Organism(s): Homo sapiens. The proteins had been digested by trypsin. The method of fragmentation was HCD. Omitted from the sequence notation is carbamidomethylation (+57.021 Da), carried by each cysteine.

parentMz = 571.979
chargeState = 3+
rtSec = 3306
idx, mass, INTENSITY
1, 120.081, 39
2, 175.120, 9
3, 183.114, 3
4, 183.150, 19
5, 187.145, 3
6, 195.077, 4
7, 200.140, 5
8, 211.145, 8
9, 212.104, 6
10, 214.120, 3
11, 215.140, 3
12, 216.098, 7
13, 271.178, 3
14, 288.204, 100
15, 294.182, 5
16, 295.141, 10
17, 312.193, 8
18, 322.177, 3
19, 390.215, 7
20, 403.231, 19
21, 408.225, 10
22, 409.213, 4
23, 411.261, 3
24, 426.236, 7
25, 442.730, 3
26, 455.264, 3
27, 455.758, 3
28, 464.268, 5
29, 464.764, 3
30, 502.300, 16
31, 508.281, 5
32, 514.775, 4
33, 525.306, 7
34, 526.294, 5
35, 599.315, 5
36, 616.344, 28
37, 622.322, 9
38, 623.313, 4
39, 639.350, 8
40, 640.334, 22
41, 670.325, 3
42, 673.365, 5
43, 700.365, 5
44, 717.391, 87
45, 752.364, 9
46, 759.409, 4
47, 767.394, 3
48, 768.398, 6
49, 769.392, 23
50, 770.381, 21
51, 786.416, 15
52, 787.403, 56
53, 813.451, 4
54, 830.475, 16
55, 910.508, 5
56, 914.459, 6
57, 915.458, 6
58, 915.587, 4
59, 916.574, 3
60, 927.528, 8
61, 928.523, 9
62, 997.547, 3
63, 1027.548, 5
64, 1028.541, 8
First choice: NPTIVN(deam)FPITNVDLR (confident)
Chemical formula: C77H124N20O24; Intensity explained: 83%; Protein: Ubiquitin carboxyl-terminal hydrolase 39 (USP39, Q53GS9); Taxon: Homo sapiens; Observed mass: 1712.915 Da
Assigned peaks: 175.12 = y1 | 288.20 = y2 | 403.23 = y3 | 502.30 = y4 | 616.34 = y5 | 717.39 = y6 | 830.48 = y7 | 927.53 = y8 | 464.27 = y8²⁺ | 212.10 = b2 | 426.24 = b4 | 525.31 = b5 | 640.33 = b6 | 787.40 = b7 | 997.55 = b9 | 271.18 = y2-NH3 | 599.32 = y5-NH3 | 700.37 = y6-NH3 | 813.45 = y7-NH3 | 910.51 = y8-NH3 | 455.26 = y8-H2O²⁺ | 455.76 = y8-NH3²⁺ | 195.08 = b2-NH3 | 295.14 = b3-H2O | 408.23 = b4-H2O | 409.21 = b4-NH3 | 508.28 = b5-NH3 | 622.32 = b6-H2O | 769.39 = b7-H2O | 770.38 = b7-NH3 | 759.41 = a7 | 183.15 = int. PI-CO | 187.15 = int. TI-CO | 211.15 = int. PI | 214.12 = int. NV | 215.14 = int. TI | 216.10 = int. TN | 294.18 = int. PTI-H2O | 312.19 = int. PTI | 411.26 = int. PTIV | 120.08 = imm F